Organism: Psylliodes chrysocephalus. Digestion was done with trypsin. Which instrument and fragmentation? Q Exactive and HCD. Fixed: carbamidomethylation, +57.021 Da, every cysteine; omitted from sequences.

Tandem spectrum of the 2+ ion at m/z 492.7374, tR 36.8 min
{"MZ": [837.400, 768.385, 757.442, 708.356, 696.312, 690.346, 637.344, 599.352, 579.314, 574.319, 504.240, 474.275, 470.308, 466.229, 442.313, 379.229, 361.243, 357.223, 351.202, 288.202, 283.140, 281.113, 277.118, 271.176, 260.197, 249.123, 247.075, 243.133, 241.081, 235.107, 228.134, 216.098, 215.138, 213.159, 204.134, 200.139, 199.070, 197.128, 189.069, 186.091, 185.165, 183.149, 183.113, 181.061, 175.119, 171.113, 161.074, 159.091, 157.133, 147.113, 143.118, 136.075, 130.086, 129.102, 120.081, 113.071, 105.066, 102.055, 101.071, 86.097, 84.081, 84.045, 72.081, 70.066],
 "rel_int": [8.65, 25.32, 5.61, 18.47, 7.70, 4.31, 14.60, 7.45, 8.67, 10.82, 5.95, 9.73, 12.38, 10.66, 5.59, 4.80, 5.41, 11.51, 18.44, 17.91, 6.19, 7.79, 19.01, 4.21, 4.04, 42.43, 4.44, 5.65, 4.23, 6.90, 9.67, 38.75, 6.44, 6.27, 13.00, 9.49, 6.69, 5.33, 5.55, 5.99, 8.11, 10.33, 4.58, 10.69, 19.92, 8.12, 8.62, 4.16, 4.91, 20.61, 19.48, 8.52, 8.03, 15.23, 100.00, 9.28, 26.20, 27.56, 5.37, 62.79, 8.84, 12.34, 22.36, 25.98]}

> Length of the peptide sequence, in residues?
8 residues in total.

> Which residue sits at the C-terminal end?
The residue is lysine (K).

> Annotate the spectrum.
m/z 147.113: y1 +K
m/z 204.134: y2 +G
m/z 351.202: y3 +F
m/z 466.229: y4 +D
m/z 579.314: y5 +I
m/z 708.356: y6 +E
m/z 837.400: y7 +E
m/z 277.118: b2 +FE
m/z 129.102: y1-H2O
m/z 130.086: y1-NH3
m/z 690.346: y6-H2O
m/z 249.123: a2
m/z 84.045: imm(E-H2O)
m/z 84.081: imm(K-NH3)
m/z 86.097: imm(L/I)
m/z 102.055: imm(E)
m/z 120.081: imm(F)

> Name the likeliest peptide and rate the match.
FEEIDFGK
Match confidence: 0.99